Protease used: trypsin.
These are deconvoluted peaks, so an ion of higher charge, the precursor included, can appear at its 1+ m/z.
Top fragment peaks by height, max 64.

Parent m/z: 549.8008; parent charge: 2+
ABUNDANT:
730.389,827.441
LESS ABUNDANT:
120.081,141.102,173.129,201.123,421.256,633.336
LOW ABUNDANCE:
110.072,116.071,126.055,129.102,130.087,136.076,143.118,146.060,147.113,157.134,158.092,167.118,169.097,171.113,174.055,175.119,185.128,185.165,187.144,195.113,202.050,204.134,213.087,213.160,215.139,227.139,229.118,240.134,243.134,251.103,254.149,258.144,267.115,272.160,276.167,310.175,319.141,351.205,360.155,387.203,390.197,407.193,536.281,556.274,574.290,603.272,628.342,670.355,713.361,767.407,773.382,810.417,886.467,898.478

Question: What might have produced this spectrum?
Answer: SLAPPPDFVR
Probability correct: 99%

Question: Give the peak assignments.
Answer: 730.39: y6, 827.44: y7, 173.13: a2, 633.34: y5, 201.12: b2, 421.26: y3, 120.08: imm(F), 141.10: AP-28 internal, 175.12: y1, 898.48: y8, 169.10: AP internal, 195.11: PP internal, 536.28: y4, 272.16: b3, 167.12: PP-28 internal, 713.36: y6-17, 810.42: y7-17, 254.15: b3-18, 351.21: b4-18, 213.09: PD internal, 158.09: y1-17, 185.13: LA internal, 157.13: LA-28 internal, 556.27: PPDFV internal, 407.19: PPPD internal, 360.16: PDF internal

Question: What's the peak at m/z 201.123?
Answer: mz=201.123; ion=b2; description=the first 2 residues (SL), charge 1+

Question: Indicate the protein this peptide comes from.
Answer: PRKR-interacting protein 1 homolog (LOC118269471, A0A9R0D528, Spodoptera frugiperda), residues 47 to 56; number of other genes with the same peptide: 1.